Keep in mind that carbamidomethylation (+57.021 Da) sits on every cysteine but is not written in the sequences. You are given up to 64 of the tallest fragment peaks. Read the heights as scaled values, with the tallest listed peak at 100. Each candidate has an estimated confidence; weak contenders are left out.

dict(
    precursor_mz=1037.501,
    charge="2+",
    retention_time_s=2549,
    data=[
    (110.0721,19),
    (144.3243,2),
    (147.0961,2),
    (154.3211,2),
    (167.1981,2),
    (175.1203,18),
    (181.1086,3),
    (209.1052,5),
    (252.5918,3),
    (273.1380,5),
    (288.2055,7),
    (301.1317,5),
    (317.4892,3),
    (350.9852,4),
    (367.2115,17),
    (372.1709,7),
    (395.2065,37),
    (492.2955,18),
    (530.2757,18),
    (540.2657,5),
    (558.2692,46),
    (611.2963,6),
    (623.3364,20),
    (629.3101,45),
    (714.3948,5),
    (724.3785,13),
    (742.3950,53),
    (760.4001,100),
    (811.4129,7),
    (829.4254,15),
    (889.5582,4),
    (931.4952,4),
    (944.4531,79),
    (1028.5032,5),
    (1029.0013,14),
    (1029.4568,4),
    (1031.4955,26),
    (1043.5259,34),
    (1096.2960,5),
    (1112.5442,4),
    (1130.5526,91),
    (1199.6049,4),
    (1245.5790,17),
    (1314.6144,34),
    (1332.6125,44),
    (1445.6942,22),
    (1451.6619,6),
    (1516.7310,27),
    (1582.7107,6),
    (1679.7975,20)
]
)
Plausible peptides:
  SVAHYALSDSPADHMGFLR (confidence 99%)
Mods: none | Formula: C91H136N26O28S | Calculated mass: 2072.9738 Da | Bond coverage: 12 of 18 | Protein match: Sesquipedalian-2 (PHETA2, Q6ICB4) | Position in protein: 7-25 | Neutral mass: 2072.987 Da | Residues whose order the peaks leave open: S1-H4, P11-D13, G16-F17
Assignments: 175.1203 [y1], 288.2055 [y2], 492.2955 [y4], 623.3364 [y5], 760.4001 [y6], 1043.5259 [y9], 1130.5526 [y10], 1245.5790 [y11], 1332.6125 [y12], 1445.6942 [y13], 1516.7310 [y14], 1679.7975 [y15], 395.2065 [b4], 558.2692 [b5], 629.3101 [b6], 742.3950 [b7], 829.4254 [b8], 944.4531 [b9], 1031.4955 [b10], 1314.6144 [b13], 1451.6619 [b14], 1582.7107 [b15], 1112.5442 [y10-18], 540.2657 [b5-18], 611.2963 [b6-18], 724.3785 [b7-18], 811.4129 [b8-18], 367.2115 [a4], 530.2757 [a5], 714.3948 [a7], 1028.5032 [parent-18(2+)], 1029.0013 [parent-17(2+)], 181.1086 [AH-28 internal], 209.1052 [AH internal], 273.1380 [HY-28 internal], 301.1317 [HY internal], 372.1709 [AHY internal], 110.0721 [imm(H)]

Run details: Source organism: Homo sapiens. The proteins had been digested by trypsin. Fragmentation | HCD.